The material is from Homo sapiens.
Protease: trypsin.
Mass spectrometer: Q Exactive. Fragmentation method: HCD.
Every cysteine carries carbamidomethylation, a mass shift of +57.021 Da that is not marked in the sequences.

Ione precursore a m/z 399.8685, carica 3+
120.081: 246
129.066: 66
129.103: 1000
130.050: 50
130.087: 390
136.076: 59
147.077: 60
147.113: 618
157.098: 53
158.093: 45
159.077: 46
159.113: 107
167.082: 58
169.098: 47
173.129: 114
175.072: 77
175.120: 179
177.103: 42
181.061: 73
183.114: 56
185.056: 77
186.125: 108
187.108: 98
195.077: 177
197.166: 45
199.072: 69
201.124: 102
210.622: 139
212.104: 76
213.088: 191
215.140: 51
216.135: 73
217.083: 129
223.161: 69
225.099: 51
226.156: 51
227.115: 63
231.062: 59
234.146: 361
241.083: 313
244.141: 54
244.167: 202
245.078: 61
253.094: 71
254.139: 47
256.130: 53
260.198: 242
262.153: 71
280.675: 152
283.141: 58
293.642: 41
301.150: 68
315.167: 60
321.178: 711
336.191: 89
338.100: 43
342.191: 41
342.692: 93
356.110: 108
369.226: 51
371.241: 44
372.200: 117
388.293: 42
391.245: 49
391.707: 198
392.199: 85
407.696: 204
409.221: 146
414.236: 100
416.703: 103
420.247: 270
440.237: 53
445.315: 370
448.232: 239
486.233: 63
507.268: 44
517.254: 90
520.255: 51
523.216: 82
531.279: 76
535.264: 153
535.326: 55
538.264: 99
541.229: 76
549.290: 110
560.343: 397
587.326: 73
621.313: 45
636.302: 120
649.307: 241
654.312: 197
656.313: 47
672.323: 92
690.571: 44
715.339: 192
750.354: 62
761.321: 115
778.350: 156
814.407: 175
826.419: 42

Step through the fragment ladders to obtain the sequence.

The precursor sits at m/z 399.8685 with charge 3+, so the neutral mass is 1196.584 Da.

y ions in order from the C-terminus, measured from water plus a proton (19.018):
y1 147.113: +128.095 = K
y2 234.146: +87.033 = S
y3 321.178: +87.032 = S
y4 420.247: +99.069 = V
y5 549.290: +129.043 = E
The last y ion falls 648.30 short of MH+, which corresponds to a gap that this step does not resolve

With a proton (1.007) as the starting point, the b ladder from the N-terminus reads:
b2 244.141: +243.134 = perhaps D + K, or R + S (order unknown)
b4 448.232: +204.091 = perhaps F + G (order unknown)
b5 535.264: +87.032 = S
b6 649.307: +114.043 = N
b7 778.350: +129.043 = E

These steps get as far as {243.134}{204.091}SNEVSSK, leaving the gaps open.

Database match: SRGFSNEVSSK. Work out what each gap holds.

243.134 = SR (calculated 243.133)
204.091 = GF (calculated 204.090)
The whole peptide comes to 1196.579 Da, against 1196.584 measured.

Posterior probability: 99%
Explained peaks: y1-H2O = 129.103, y3 = 321.178, y1 = 147.113, y1-NH3 = 130.087, y2 = 234.146, y4 = 420.247, immonium F = 120.081, b6 = 649.307, b4 = 448.232, b7 = 778.350, b5 = 535.264, b7-NH3 = 761.321, y5 = 549.290, b5-H2O = 517.254, y5-H2O = 531.279, y2-H2O = 216.135, b2-NH3 = 227.115, a7 = 750.354, b2 = 244.141, a6 = 621.313, a5 = 507.268